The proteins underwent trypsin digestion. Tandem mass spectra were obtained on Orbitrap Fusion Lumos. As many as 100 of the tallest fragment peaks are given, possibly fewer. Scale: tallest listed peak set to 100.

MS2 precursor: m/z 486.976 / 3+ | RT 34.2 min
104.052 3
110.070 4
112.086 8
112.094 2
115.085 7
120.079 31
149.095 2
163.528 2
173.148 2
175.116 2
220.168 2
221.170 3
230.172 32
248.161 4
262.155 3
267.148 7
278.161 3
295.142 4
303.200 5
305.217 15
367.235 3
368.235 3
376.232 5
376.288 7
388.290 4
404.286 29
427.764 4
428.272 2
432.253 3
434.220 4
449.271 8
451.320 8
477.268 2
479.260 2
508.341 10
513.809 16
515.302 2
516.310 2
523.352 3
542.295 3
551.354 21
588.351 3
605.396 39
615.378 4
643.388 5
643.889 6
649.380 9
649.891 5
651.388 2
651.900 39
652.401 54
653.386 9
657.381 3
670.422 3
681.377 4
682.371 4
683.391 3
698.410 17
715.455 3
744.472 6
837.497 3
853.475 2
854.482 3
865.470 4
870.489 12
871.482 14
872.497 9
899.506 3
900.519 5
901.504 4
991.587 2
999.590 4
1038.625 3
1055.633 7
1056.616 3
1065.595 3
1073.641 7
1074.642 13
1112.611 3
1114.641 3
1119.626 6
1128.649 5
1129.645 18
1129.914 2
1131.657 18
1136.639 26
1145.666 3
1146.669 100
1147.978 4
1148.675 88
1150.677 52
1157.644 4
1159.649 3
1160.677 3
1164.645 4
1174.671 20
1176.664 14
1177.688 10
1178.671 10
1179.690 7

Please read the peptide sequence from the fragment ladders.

Taking the precursor at m/z 486.976 with its charge of 3+, we get a neutral mass of 1457.906 Da.

The y ladder begins at 19.018 (water plus a proton) and is read from the C-terminus:
y1 451.320: +432.302 = K(+304.21)
y2 508.341: +57.021 = G
y3 605.396: +97.055 = P
y ion 1055.633: +450.237 = a gap (residues unknown)
Subtracting the last y ion from MH+: 403.28 = V with the terminal +304.21

b series read N-terminus first; origin at a proton (1.007):
b1 404.286: +403.279 = V with the terminal +304.21
b2 551.354: +147.068 = F
b3 698.410: +147.056 = F

b 698.410 plus y 605.396 differs from the neutral mass plus two protons by 156.11 = R

Calculated mass 1457.900 Da; matched peptide (tmtpro)-VFFRPGK(tmtpro).

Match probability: 0.99
What each peak is:
112.086 Imm-R-17
120.079 Imm-F
303.200 y3^2
305.217 intact tag
376.288 a1
404.286 b1
427.764 b4^2
451.320 y1
508.341 y2
523.352 a2
551.354 b2
605.396 y3
670.422 a3
698.410 b3
744.472 y4-17
837.497 b4-17
991.587 b6-17
1038.625 y6-17
1055.633 y6